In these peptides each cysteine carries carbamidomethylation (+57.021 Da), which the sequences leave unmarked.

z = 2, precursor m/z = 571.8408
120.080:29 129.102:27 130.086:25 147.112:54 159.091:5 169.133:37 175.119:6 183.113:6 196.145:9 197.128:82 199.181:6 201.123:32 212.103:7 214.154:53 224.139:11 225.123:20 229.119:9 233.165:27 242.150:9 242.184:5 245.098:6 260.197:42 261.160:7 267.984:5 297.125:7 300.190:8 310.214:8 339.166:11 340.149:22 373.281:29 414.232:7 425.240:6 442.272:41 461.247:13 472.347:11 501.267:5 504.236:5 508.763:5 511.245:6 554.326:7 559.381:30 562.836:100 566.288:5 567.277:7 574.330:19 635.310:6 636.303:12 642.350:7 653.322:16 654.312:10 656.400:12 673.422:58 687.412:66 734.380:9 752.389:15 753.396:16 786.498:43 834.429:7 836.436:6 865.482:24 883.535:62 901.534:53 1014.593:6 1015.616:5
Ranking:
1. QLDLNSVLLK: near certain
Modified residues: none | Monoisotopic mass: 1141.6707 Da | Mass error: -3.2 ppm | Backbone bonds with an ion: 7 of 9 | Precursor neutral mass: 1141.667 Da
Peaks accounted for: 129.102 y1-H2O+ | 130.086 y1-NH3+ | 147.112 y1+ | 201.123 LD-CO internal | 214.154 a2+ | 224.139 b2-H2O+ | 225.123 b2-NH3+ | 229.119 LD internal | 242.150 b2+ | 242.184 y2-H2O+ | 260.197 y2+ | 300.190 SVL internal | 339.166 b3-H2O+ | 340.149 b3-NH3+ | 373.281 y3+ | 414.232 LNSV internal | 472.347 y4+ | 559.381 y5+ | 562.836 precursor-H2O++ | 566.288 b5-H2O+ | 567.277 b5-NH3+ | 653.322 b6-H2O+ | 654.312 b6-NH3+ | 656.400 y6-NH3+ | 673.422 y6+ | 752.389 b7-H2O+ | 865.482 b8-H2O+ | 901.534 y8+

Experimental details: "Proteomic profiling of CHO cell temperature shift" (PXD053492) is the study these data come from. This one is from Cricetulus griseus. Sample details: strain: CHO-K1 (monoclonal antibody producing); material: cells; medium: SFM-II; treatment: 37 °C (no shift). Protease used: trypsin. Fragment spectra were generated by HCD and measured on Orbitrap Eclipse.